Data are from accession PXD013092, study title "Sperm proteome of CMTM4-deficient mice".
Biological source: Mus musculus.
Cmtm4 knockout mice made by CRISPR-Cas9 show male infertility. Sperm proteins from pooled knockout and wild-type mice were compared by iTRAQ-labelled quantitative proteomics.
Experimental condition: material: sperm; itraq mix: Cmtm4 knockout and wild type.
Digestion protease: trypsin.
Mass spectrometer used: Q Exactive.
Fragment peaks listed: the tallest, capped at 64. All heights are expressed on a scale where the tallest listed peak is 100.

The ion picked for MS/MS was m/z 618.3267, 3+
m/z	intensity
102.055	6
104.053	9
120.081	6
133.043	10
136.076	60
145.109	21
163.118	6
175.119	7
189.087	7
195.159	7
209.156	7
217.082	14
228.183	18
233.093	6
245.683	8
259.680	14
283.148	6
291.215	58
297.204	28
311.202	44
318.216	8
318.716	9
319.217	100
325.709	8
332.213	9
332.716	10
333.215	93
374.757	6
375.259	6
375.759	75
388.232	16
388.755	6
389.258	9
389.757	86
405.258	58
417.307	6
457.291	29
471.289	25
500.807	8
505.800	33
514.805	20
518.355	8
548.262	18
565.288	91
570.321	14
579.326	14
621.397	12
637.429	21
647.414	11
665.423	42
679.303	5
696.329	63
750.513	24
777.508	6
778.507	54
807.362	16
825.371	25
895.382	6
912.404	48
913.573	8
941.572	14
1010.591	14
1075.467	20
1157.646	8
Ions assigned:
y1 +K[+144.1021]: 291.215
y2 +N: 405.258
y3 +C[+57.0215]: 565.288
y3(2+): 283.148
y4 +M: 696.329
y5 +E: 825.371
y6 +S: 912.404
y7 +Y: 1075.467
b1 +[+144.1021]-K[+144.1021]: 417.307
b1(2+): 209.156
b2 +T: 518.355
b2(2+): 259.680
b3 +F: 665.423
b3(2+): 333.215
b4 +L: 778.507
b4(2+): 389.757
b5 +Y: 941.572
b5(2+): 471.289
b6(2+) +S: 514.805
b7 +E: 1157.646
b7(2+): 579.326
y2-NH3: 388.232
y3-NH3: 548.262
y4-NH3: 679.303
y5-H2O: 807.362
y6-NH3: 895.382
b3-H2O: 647.414
b6-H2O: 1010.591
b6-H2O(2+): 505.800
b7-H2O(2+): 570.321
a3: 637.429
a4: 750.513
a5: 913.573
SE-CO internal: 189.087
SE internal: 217.082
Imm-E: 102.055
Imm-M: 104.053
Imm-F: 120.081
Imm-C(cam): 133.043
Imm-Y: 136.076
cleaved tag: 145.109
Peptide: [+144.1021]-K[+144.1021]TFLYSEMC[+57.0215]NK[+144.1021] (firm)
Molecular formula: C74[13C]9H133N18[15N]3O22S2 | Precursor error: -0.3 ppm | Bonds covered: 10 of 10 | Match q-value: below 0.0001 | From protein: A-kinase anchor protein 4 (Akap4, Q60662) | Residues: 297-307 | Species: Mus musculus | Order not shown by the fragments: none